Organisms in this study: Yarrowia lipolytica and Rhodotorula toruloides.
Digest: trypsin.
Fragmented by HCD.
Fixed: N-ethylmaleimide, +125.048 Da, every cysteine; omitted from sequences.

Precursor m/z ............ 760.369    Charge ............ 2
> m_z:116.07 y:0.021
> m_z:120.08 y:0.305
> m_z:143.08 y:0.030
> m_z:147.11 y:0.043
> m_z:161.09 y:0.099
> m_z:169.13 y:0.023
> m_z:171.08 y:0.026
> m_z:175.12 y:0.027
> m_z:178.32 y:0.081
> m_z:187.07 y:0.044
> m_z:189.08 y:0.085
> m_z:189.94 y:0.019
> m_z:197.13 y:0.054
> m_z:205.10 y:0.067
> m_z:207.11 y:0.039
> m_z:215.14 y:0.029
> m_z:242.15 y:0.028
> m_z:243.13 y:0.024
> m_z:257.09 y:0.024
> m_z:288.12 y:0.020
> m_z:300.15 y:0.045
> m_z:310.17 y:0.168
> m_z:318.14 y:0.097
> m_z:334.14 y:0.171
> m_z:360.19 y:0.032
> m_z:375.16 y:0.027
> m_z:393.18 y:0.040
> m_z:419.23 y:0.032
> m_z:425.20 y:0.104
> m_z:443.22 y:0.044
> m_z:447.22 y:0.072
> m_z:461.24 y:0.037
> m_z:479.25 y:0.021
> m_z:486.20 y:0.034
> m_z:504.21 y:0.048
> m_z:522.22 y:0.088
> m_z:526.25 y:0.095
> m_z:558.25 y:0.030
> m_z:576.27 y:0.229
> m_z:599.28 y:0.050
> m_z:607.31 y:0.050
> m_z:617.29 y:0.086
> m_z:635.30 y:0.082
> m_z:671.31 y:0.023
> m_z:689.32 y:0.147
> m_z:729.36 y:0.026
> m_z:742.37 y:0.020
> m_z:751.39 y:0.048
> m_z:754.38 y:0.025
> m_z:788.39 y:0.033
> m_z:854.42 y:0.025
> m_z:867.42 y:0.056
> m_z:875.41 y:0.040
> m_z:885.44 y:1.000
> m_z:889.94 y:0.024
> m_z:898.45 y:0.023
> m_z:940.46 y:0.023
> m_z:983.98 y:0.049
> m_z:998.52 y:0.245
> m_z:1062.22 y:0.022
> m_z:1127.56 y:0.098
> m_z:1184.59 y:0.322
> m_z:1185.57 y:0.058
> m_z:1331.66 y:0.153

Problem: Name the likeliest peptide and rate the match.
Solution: TSFGELPVYTDYK 0.99

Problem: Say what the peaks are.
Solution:
* 120.08 = imm. F
* 147.11 = y(1)
* 161.09 = a(2)
* 169.13 = PV-CO internal
* 171.08 = b(2)-H2O
* 187.07 = GE internal
* 189.08 = b(2)
* 197.13 = PV internal
* 205.10 = FG internal
* 215.14 = EL-CO internal
* 243.13 = EL internal
* 300.15 = GEL internal
* 310.17 = y(2)
* 318.14 = b(3)-H2O
* 334.14 = FGE internal
* 360.19 = PVY internal
* 375.16 = b(4)-H2O
* 393.18 = b(4)
* 425.20 = y(3)
* 443.22 = y(7)²⁺
* 447.22 = FGEL internal
* 461.24 = PVYT internal
* 504.21 = b(5)-H2O
* 522.22 = b(5)
* 526.25 = y(4)
* 576.27 = PVYTD internal
* 607.31 = a(6)
* 617.29 = b(6)-H2O
* 635.30 = b(6)
* 671.31 = y(5)-H2O
* 689.32 = y(5)
* 788.39 = y(6)
* 867.42 = y(7)-H2O
* 885.44 = y(7)
* 998.52 = y(8)
* 1127.56 = y(9)
* 1184.59 = y(10)
* 1331.66 = y(11)